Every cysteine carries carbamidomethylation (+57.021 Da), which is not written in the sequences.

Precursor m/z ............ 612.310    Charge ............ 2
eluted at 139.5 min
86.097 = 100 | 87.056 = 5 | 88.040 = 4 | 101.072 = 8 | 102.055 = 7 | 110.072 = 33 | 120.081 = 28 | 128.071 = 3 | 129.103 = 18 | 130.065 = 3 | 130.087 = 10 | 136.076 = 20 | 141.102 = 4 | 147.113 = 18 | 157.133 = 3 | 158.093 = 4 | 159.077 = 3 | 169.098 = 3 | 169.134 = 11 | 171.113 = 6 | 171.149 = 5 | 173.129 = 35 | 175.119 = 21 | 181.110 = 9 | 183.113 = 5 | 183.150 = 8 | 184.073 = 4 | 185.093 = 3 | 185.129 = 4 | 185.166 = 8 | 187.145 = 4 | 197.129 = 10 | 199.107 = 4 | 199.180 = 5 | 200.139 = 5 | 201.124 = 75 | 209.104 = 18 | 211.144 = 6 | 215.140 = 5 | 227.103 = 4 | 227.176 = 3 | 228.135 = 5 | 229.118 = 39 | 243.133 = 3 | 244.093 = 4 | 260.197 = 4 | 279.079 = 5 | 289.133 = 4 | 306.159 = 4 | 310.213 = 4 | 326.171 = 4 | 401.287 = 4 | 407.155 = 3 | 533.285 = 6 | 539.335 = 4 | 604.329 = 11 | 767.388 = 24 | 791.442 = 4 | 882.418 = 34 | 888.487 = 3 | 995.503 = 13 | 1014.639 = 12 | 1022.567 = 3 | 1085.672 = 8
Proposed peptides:
1) DLIDYANIMR | 0.99
Monoisotopic mass: 1222.6016 Da
Cleavages seen: 7 of 9
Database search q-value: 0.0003
Source protein: Amino acid transporter transmembrane domain-containing protein (slc-36.1, O45936)
Taxon: Caenorhabditis elegans
Neutral mass: 1222.605 Da
Order taken from the database: D1-L2, N7-I8
Assignments: 86.097: immonium L/I, 201.124: a2, 229.118: b2, 882.418: y7, 767.388: y6, 175.119: y1, 136.076: immonium Y, 995.503: y8, 604.329: y5, 533.285: y4, 199.180: int(LI-28), 200.139: int(NI-28), 87.056: immonium N, 228.135: int(NI), 306.159: y2, 88.040: a1, 289.133: y2-17, 158.093: y1-17, 227.176: int(LI)

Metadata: Organisms in this study: Caenorhabditis elegans and Homo sapiens. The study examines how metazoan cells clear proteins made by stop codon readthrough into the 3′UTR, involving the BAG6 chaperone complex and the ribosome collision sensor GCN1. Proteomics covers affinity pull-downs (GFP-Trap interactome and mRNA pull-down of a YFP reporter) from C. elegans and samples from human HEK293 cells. Protease for the digest: trypsin. Precursors were fragmented using HCD; instrument: Q Exactive HF.